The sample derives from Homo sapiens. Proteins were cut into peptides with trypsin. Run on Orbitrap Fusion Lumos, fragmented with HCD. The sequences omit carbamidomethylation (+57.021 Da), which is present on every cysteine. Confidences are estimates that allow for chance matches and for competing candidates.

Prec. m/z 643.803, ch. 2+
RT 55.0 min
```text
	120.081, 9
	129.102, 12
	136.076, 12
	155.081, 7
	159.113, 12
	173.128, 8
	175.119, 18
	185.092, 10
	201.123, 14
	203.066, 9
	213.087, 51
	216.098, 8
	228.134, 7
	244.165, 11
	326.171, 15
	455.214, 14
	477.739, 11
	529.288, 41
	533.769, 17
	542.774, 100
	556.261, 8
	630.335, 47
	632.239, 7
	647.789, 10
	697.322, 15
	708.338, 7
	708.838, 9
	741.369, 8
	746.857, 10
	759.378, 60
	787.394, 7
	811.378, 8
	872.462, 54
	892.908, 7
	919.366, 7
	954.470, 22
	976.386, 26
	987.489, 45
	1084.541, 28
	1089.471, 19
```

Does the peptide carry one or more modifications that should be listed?
None to report.

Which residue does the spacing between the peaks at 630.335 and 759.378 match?
A gap of 129.043 fits glutamate (E), residue mass 129.043.

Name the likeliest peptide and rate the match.
1) SDPDLETPWAR | 99%

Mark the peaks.
y9++ (542.774) | y6+ (759.378) | y7+ (872.462) | internal DP (213.087) | y5+ (630.335) | y8+ (987.489) | y4+ (529.288) | y9+ (1084.541) | y1+ (175.119) | y9-H2O++ (533.769) | internal PDL (326.171) | internal PDLE (455.214) | internal DP-CO (185.092) | b2+ (203.066) | internal PDLET (556.261) | y6-H2O+ (741.369)